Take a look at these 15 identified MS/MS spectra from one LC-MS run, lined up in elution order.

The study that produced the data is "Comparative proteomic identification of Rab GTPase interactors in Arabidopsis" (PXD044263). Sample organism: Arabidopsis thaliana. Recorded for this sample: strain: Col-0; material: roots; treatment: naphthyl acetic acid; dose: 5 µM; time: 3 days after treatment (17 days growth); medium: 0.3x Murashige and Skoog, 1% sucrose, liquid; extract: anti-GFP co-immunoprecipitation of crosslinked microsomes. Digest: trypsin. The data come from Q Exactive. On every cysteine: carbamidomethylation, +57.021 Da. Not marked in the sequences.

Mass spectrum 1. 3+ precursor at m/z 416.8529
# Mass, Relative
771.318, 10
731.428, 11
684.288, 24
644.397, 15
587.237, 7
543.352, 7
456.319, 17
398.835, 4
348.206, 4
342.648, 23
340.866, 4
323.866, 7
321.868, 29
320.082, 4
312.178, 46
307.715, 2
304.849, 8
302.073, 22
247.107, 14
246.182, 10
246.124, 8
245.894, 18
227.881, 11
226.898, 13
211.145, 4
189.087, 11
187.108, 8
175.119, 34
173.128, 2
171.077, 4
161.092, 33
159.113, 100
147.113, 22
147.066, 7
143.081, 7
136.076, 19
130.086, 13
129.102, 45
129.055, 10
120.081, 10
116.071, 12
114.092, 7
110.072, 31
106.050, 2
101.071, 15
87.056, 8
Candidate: SVQYSPCDHR (confidence 0.99)
Matched intensity: 44%
Fragment matches: 101.071: Q immonium | 110.072: H immonium | 136.076: Y immonium | 159.113: a2 | 175.119: y1 | 187.108: b2 | 312.178: y2 | 342.648: y5++ | 587.237: y4 | 684.288: y5 | 771.318: y6

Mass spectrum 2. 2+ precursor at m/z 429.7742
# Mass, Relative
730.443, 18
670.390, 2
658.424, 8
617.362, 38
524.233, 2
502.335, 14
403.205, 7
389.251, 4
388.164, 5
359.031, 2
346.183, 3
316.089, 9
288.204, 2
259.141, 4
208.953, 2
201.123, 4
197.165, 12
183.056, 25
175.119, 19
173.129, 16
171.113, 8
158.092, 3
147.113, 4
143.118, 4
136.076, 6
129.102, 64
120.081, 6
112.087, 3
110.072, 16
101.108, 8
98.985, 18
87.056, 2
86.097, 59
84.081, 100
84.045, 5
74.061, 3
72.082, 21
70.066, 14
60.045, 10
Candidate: KIDIITR (confidence 0.99)
Matched intensity: 50%
Fragment matches: 74.061: T immonium | 84.081: K-NH3 immonium | 86.097: L/I immonium | 101.108: a1 | 112.087: R-NH3 immonium | 158.092: y1-NH3 | 175.119: y1 | 259.141: y2-NH3 | 389.251: y3 | 502.335: y4 | 617.362: y5 | 730.443: y6

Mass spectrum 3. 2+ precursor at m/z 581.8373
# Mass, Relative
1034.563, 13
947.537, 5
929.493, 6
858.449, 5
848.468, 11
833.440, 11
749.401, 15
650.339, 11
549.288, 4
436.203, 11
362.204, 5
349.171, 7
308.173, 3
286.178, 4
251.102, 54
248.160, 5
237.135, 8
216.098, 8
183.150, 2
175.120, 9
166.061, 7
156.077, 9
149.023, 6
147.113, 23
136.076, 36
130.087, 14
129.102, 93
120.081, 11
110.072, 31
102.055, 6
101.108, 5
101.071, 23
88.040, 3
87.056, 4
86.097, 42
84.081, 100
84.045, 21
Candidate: KSVVVTLSSDK (confidence 0.99)
Matched intensity: 57%
Fragment matches: 84.081: K-NH3 immonium | 86.097: L/I immonium | 88.040: D immonium | 101.108: a1 | 129.102: y1-H2O | 130.087: y1-NH3 | 147.113: y1 | 349.171: y3 | 436.203: y4 | 549.288: y5 | 650.339: y6 | 749.401: y7 | 848.468: y8 | 947.537: y9 | 1034.563: y10

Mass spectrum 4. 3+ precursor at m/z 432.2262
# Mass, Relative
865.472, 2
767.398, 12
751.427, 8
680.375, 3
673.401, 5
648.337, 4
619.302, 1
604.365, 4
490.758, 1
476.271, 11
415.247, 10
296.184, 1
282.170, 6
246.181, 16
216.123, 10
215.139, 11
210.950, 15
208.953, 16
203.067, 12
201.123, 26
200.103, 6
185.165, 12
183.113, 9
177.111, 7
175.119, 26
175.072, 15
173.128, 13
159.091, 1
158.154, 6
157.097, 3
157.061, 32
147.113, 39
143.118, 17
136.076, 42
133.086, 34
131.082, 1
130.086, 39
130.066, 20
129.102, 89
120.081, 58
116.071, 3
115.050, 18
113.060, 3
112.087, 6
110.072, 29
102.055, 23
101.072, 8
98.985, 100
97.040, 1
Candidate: SDLNNFKTEVK (confidence 0.99)
Matched intensity: 38%
Fragment matches: 102.055: E immonium | 120.081: F immonium | 129.102: y1-H2O | 130.086: y1-NH3 | 147.113: y1 | 175.072: a2 | 203.067: b2 | 246.181: y2 | 476.271: y4 | 604.365: y5 | 751.427: y6 | 865.472: y7

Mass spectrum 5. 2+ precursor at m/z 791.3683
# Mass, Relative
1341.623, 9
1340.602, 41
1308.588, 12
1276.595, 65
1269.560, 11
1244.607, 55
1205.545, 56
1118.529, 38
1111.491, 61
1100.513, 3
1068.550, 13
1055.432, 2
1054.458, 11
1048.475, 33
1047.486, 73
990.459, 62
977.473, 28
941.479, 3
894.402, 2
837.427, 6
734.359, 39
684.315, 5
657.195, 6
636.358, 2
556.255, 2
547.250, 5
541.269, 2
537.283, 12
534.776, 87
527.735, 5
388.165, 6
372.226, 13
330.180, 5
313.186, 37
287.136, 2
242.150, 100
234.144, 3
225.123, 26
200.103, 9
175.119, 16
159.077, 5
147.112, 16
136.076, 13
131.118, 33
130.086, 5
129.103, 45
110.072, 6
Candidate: IQASAGPGSEM(+15.99)GGFTR (confidence 0.90)
Matched intensity: 47%
Fragment matches: 175.119: y1 | 225.123: b2-NH3 | 242.150: b2 | 287.136: QAS internal | 313.186: b3 | 527.735: y10++ | 537.283: y5 | 547.250: y11-H2O++ | 556.255: y11++ | 684.315: y6 | 1047.486: y11-CH4SO | 1054.458: y10 | 1111.491: y11 | 1118.529: y12-CH4SO | 1269.560: y13 | 1276.595: y14-CH4SO | 1340.602: y14

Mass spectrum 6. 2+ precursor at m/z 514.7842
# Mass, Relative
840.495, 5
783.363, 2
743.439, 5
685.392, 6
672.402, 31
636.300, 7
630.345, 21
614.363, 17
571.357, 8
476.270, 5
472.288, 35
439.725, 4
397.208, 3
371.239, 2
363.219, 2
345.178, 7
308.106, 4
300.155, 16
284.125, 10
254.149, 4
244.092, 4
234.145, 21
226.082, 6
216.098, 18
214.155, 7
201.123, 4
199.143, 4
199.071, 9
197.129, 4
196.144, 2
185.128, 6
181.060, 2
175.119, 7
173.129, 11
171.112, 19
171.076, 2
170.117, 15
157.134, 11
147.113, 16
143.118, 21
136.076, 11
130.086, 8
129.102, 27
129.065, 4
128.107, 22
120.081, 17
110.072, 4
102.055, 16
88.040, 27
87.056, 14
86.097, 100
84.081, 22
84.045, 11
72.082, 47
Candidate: IADVPGEISK (confidence 0.99)
Matched intensity: 52%
Fragment matches: 72.082: V immonium | 84.045: E-H2O immonium | 84.081: K-NH3 immonium | 86.097: L/I immonium | 88.040: D immonium | 102.055: E immonium | 129.102: y1-H2O | 130.086: y1-NH3 | 147.113: y1 | 157.134: a2 | 185.128: b2 | 234.145: y2 | 254.149: VPG internal | 284.125: PGE internal | 300.155: b3 | 397.208: PGEI internal | 476.270: y4 | 630.345: y6

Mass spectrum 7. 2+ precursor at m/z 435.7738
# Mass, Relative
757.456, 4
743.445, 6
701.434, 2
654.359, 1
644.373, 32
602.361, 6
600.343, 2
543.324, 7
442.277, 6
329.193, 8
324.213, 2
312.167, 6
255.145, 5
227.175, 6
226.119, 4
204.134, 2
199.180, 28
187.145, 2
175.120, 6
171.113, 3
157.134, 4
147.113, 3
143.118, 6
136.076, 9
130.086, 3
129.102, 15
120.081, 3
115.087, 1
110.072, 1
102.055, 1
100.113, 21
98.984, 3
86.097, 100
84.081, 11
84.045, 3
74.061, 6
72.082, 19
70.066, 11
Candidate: LLTTLGPR (confidence 0.99)
Matched intensity: 65%
Fragment matches: 70.066: P immonium | 74.061: T immonium | 86.097: L/I immonium | 143.118: LG-CO internal | 171.113: LG internal | 175.120: y1 | 199.180: a2 | 227.175: b2 | 255.145: y2-NH3 | 312.167: y3-NH3 | 329.193: y3 | 442.277: y4 | 543.324: y5 | 644.373: y6 | 757.456: y7

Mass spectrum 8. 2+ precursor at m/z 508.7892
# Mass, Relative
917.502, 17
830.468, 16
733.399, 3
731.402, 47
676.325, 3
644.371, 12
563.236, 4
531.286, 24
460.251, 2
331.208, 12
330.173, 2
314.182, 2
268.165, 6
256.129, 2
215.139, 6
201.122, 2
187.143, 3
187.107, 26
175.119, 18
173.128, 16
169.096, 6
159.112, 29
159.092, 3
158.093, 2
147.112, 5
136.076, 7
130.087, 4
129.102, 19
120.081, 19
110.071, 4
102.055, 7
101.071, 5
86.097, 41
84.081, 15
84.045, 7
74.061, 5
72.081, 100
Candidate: VSVSLAEGVR (confidence 0.99)
Matched intensity: 78%
Fragment matches: 72.081: V immonium | 84.045: E-H2O immonium | 86.097: L/I immonium | 102.055: E immonium | 158.093: y1-NH3 | 159.112: a2 | 169.096: b2-H2O | 173.128: SL-CO internal | 175.119: y1 | 187.107: b2 | 201.122: SL internal | 268.165: b3-H2O | 314.182: y3-NH3 | 331.208: y3 | 460.251: y4 | 531.286: y5 | 644.371: y6 | 731.402: y7 | 830.468: y8 | 917.502: y9

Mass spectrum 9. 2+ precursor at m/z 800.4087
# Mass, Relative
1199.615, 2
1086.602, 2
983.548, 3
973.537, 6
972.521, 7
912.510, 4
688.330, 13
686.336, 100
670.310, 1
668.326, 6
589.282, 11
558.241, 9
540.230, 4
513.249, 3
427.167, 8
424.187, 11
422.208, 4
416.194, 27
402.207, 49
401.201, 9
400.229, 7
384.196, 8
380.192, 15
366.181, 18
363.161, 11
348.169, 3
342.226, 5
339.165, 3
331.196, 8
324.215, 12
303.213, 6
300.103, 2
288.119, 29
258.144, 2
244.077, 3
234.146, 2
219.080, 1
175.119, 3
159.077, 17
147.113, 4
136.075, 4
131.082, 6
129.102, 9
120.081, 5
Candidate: SAEISEALLPPESEK (confidence 0.99)
Matched intensity: 45%
Fragment matches: 129.102: y1-H2O | 131.082: a2 | 147.113: y1 | 159.077: b2 | 258.144: y2-H2O | 288.119: b3 | 401.201: b4 | 540.230: PPESE internal | 589.282: y5 | 668.326: y6-H2O | 670.310: b7-H2O | 686.336: y6 | 912.510: y8 | 983.548: y9 | 1199.615: y11

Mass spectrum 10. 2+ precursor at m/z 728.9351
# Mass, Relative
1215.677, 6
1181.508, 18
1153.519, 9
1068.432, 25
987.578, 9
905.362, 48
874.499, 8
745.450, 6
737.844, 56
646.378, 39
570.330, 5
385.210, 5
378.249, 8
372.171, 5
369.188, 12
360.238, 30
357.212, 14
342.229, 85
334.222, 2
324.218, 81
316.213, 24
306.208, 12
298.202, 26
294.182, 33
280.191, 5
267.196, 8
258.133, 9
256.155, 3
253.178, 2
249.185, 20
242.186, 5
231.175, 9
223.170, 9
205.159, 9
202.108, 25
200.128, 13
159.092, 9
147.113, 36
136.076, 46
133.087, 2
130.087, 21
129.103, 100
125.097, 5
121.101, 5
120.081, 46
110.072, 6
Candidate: IKDILEVPTTSLK (confidence 0.90)
Matched intensity: 25%
Fragment matches: 129.103: y1-H2O | 130.087: y1-NH3 | 147.113: y1 | 242.186: b2 | 357.212: b3 | 646.378: y6 | 745.450: y7 | 874.499: y8 | 987.578: y9 | 1215.677: y11

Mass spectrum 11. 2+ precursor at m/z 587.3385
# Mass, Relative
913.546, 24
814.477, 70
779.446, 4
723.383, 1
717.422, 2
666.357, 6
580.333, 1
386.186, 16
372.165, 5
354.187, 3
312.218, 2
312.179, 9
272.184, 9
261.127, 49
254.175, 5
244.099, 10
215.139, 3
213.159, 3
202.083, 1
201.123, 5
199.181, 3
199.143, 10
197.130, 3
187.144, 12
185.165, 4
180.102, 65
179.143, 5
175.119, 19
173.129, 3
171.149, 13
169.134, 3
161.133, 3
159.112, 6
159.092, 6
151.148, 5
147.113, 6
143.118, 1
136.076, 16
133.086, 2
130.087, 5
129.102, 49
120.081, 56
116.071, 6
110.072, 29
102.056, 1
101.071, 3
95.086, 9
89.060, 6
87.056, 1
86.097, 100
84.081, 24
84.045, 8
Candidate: LM(+15.99)VPSLVTAAR (confidence 0.90)
Matched intensity: 38%
Fragment matches: 86.097: L/I immonium | 175.119: y1 | 197.130: b2-CH4SO | 261.127: b2 | 717.422: y7 | 814.477: y8 | 913.546: y9

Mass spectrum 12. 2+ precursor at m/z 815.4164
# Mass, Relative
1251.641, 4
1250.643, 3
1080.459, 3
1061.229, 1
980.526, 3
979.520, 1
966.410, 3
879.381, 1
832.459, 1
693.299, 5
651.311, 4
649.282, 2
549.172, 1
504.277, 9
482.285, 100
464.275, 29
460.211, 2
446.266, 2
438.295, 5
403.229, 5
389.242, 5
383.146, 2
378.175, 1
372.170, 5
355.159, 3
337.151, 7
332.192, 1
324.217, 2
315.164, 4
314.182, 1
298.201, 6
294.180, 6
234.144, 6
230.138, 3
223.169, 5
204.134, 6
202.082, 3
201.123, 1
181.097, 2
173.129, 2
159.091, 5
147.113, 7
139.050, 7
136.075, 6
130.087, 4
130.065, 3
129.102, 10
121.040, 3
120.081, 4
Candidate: (-17.03)-QPLSNQFNTITAQGK (confidence 0.99)
Matched intensity: 22%
Fragment matches: 120.081: F immonium | 129.102: y1-H2O | 130.087: y1-NH3 | 147.113: y1 | 181.097: a2 | 204.134: y2 | 294.180: a3 | 314.182: y3-H2O | 315.164: y3-NH3 | 332.192: y3 | 403.229: y4 | 504.277: y5 | 651.311: b6 | 832.459: y8 | 979.520: y9

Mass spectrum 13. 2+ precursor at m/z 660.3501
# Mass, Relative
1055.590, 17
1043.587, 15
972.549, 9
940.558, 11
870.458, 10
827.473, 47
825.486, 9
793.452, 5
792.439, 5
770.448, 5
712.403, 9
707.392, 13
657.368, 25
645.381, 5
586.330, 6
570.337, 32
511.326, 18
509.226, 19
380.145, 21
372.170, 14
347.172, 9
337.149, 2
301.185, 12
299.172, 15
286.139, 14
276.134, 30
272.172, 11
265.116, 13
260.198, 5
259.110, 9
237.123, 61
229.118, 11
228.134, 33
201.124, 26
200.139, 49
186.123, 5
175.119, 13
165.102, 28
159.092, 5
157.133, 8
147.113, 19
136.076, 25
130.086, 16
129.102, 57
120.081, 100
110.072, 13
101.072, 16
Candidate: TYDLGLASNLPR (confidence 0.99)
Matched intensity: 30%
Fragment matches: 136.076: Y immonium | 175.119: y1 | 237.123: a2 | 265.116: b2 | 272.172: y2 | 286.139: DLG internal | 380.145: b3 | 586.330: y5 | 657.368: y6 | 770.448: y7 | 827.473: y8 | 940.558: y9 | 1055.590: y10

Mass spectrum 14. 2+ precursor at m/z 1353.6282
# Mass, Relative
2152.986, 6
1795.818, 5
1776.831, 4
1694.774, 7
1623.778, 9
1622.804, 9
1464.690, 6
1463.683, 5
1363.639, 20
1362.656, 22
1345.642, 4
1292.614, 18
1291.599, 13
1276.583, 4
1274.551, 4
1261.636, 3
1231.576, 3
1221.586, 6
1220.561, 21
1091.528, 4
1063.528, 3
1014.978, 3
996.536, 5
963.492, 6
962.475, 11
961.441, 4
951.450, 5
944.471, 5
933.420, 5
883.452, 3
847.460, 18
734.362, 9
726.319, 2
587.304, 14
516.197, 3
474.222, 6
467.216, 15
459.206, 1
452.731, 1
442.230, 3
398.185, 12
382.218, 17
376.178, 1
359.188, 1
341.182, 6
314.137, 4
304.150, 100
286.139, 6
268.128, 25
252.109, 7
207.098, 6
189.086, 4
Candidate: KTEDLFLDEEAATTETSGLTSYPST (confidence 0.99)
Matched intensity: 61%
Fragment matches: 189.086: y2-H2O | 207.098: y2 | 286.139: y3-H2O | 304.150: y3 | 341.182: b3-H2O | 359.188: b3 | 459.206: TEDL internal | 467.216: y4 | 474.222: b4 | 587.304: b5 | 734.362: b6 | 847.460: b7 | 944.471: b8-H2O | 961.441: b18-NH3++ | 962.475: b8 | 1063.528: a9 | 1091.528: b9 | 1220.561: b10 | 1291.599: b11 | 1345.642: b12-NH3 | 1362.656: b12 | 1463.683: b13 | 1464.690: b13 M+1 | 1776.831: b16-H2O | 2152.986: b20

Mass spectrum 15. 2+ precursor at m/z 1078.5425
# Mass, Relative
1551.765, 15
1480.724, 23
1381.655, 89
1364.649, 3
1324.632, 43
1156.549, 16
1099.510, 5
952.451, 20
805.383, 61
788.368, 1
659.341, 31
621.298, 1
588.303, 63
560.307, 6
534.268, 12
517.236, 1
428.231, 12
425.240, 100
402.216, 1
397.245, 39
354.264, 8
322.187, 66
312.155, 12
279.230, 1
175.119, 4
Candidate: QSLLYAVGPAGFFPSSPDFR (confidence 0.99)
Matched intensity: 88%
Fragment matches: 175.119: y1 | 312.155: b3-NH3 | 322.187: y2 | 425.240: b4-NH3 | 517.236: y4-NH3 | 534.268: y4 | 588.303: b5-NH3 | 621.298: y5 | 659.341: b6-NH3 | 805.383: y7 | 952.451: y8 | 1099.510: y9 | 1156.549: y10 | 1324.632: y12 | 1381.655: y13 | 1480.724: y14 | 1551.765: y15